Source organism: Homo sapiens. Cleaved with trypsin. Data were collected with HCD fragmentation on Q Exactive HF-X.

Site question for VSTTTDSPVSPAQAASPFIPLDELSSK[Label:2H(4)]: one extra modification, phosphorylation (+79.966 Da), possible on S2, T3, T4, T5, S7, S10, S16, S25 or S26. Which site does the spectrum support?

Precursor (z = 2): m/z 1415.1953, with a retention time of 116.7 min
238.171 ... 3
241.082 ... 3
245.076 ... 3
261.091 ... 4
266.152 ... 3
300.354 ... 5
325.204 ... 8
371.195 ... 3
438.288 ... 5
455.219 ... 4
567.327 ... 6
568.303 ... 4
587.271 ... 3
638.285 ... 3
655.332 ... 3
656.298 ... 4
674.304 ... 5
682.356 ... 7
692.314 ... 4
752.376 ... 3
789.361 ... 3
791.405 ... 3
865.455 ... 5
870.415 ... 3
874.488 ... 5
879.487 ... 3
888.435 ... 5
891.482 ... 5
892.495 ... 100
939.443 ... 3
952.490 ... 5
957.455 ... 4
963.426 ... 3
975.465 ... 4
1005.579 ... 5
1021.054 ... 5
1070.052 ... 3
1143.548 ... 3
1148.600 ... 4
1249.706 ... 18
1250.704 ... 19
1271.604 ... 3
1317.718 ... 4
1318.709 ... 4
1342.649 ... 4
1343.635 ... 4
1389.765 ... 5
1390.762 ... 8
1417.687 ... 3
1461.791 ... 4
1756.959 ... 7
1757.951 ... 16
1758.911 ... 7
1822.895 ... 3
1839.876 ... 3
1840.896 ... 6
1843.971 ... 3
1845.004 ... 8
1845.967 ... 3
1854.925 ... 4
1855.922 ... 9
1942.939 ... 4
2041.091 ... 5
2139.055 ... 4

The signal assigned to b10 at 975.465, b14 at 1342.649 and y17 at 1854.925 is compatible with S16 and not with S10. The modification must be on S16, not on S7, to fit b7 at 692.314, b9 at 888.435 and b10 at 975.465. Supporting ion data: y3 at 325.204, y8 at 892.495 and y11 at 1249.706. Fit: S16, not S25. The site is S16, and the peptide is written VSTTTDSPVSPAQAAS[Phospho]PFIPLDELSSK[Label:2H(4)].

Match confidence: 99%
Peak assignments: y8 (892.50), y11 M+1 (1250.70), y11 (1249.71), y17 M+1 (1855.92), y3 (325.20), y13-H3PO4 M+1 (1390.76), y17-H3PO4 (1756.96), y6 (682.36), y5 (567.33), y13-H3PO4 (1389.77), y9 (1005.58), y8-H2O (874.49), b7-H2O (674.30), y4 (438.29), b9 (888.44), y12-H3PO4 (1318.71), b7 (692.31), b10 (975.47), y17 (1854.93), int. PLDEL (568.30), b14 (1342.65), b10-H2O (957.46), b8 (789.36), b6-H2O (587.27), b13 (1271.60), b4-H2O (371.20), y2 (238.17), int. PLDELS (655.33), int. DE (245.08), y18-H3PO4 (1843.97), b9-H2O (870.42), b12 (1143.55)